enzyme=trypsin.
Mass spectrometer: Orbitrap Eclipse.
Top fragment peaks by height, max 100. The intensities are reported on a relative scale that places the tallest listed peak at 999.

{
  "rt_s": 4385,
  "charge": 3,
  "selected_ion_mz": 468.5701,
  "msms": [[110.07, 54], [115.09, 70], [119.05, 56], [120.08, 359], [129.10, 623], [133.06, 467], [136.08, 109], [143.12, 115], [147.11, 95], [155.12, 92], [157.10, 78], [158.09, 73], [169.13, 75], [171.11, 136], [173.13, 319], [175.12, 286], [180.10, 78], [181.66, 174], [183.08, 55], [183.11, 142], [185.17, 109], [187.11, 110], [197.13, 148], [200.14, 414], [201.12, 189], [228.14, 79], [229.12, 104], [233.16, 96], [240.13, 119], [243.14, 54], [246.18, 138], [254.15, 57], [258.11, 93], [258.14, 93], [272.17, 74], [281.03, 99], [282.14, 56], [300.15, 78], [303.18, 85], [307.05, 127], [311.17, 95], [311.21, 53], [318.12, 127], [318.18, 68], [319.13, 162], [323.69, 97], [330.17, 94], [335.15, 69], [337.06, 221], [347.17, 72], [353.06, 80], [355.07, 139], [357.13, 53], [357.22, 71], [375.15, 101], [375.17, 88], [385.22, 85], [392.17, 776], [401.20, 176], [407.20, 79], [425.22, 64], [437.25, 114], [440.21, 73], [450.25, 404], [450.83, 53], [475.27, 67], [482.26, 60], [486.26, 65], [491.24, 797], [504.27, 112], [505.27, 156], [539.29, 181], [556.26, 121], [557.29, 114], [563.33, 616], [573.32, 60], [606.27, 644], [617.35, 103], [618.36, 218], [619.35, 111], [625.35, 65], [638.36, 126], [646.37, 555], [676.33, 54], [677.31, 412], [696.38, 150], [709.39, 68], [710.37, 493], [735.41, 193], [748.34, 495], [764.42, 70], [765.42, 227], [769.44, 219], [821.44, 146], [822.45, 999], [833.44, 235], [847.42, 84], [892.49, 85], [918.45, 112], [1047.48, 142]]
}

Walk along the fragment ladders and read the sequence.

Precursor record: m/z 468.5701 | charge 3+ | neutral mass 1402.688 Da.

Start at 19.018 (water plus a proton) and follow the y series from the C-terminus:
y1 175.12: +156.10 = R
y2 335.15: +160.03 = C(+57.02)
y3 392.17: +57.02 = G
y4 491.24: +99.07 = V
y5 606.27: +115.03 = D
y6 677.31: +71.04 = A
y7 748.34: +71.03 = A
y8 847.42: +99.08 = V
y9 918.45: +71.03 = A
y10 1047.48: +129.03 = E
Going from the last y ion to the whole peptide (MH+): 356.22 = an open gap

b ladder (N-terminus first), start = proton (1.007):
b? 157.10: +156.09 = maybe R, or G + V; order not shown
b? 258.14: +101.04 = T
b? 357.22: +99.08 = V
b? 486.26: +129.04 = E
b? 557.29: +71.03 = A

Together the steps give [156.09 Da]TVEAVAADVGC(+57.02)R, with each open stretch written as its mass.

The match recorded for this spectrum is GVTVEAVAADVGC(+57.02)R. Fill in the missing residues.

GV accounts for the 156.09 gap (calc. 156.090).
Its calculated mass is 1402.687 Da, and the precursor gives 1402.688.

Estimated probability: 99%
Ions assigned: 491.24 [y4], 392.17 [y3], 606.27 [y5], 129.10 [a2], 748.34 [y7], 677.31 [y6], 175.12 [y1], 539.29 [b6-H2O], 401.20 [int(TVEA)], 1047.48 [y10], 318.12 [y2-NH3], 638.36 [b7-H2O], 240.13 [b3-H2O], 557.29 [b6], 918.45 [y9], 375.15 [y3-NH3], 330.17 [int(TVE)], 258.14 [b3], 258.11 [int(AAD)], 847.42 [y8], 157.10 [b2], 300.15 [int(VEA)], 158.09 [y1-NH3], 357.22 [b4], 335.15 [y2], 709.39 [b8-H2O], 486.26 [b5], 282.14 [int(VEA-H2O)]
Probable co-eluting peptide: NLM(+15.99)LFAGR (2+), giving 228.14 [b2], 303.18 [y3], 375.17 [b3], 450.25 [y4], 563.33 [y5], 710.37 [y6]